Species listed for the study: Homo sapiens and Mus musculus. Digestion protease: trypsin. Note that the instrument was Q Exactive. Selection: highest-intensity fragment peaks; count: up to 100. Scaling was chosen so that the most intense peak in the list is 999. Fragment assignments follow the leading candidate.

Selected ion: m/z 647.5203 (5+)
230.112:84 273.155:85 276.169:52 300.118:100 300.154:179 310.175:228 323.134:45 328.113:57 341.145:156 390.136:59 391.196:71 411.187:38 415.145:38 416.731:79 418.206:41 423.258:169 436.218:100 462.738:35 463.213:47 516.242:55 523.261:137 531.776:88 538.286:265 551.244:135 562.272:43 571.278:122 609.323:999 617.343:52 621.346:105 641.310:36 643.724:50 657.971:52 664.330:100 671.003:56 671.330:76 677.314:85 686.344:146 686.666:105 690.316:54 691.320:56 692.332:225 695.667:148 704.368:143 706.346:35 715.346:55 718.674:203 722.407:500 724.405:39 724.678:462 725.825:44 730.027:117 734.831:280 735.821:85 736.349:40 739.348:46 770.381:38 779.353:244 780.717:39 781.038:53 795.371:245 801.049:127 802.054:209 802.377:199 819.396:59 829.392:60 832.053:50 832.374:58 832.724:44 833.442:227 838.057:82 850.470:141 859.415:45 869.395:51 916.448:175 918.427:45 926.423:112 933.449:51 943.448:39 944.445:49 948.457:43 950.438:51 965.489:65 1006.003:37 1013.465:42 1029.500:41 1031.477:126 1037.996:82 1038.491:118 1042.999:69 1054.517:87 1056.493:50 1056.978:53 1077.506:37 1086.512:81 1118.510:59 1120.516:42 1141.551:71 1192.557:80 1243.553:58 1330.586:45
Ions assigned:
310.175 y2
423.258 y3
538.286 y4
609.323 y5
722.407 y6
850.470 y7
965.489 y8
531.776 y9 2+
933.449 y24 3+
273.155 b3
436.218 b4
551.244 b5
664.330 b6
779.353 b7
926.423 b8
1054.517 b9
1141.551 b10
571.278 b10 2+
677.314 b12 2+
734.831 b13 2+
657.971 b17 3+
1042.999 b18 2+
695.667 b18 3+
1086.512 b19 2+
724.678 b19 3+
1192.557 b21 2+
795.371 b21 3+
838.057 b22 3+
833.442 y7-NH3
416.731 y7-H2O 2+
948.457 y8-NH3
523.261 y9-NH3 2+
1037.996 y18-H2O 2+
1038.491 y18-NH3 2+
418.206 b4-H2O
562.272 b10-H2O 2+
725.825 b13-H2O 2+
1077.506 b19-H2O 2+
276.169 int(FK)
300.118 int(SPD)
300.154 int(LAD)
328.113 int(PDD)
341.145 int(PDQ)
391.196 int(DFK)
415.145 int(SPDD)
617.343 int(PSRYI)
704.368 int(PSRYIS)
Peptide call: SGKYDLDFKSPDDPSRYISPDQLADLYK 99%
Cleavages seen: 20 of 27
Protein match: Alpha-enolase (ENO1, P06733)
Position in protein: 254-281
Species: Homo sapiens
Stretches of unproven order: S1-K3, P11-D12, P14-Y17, Y27-K28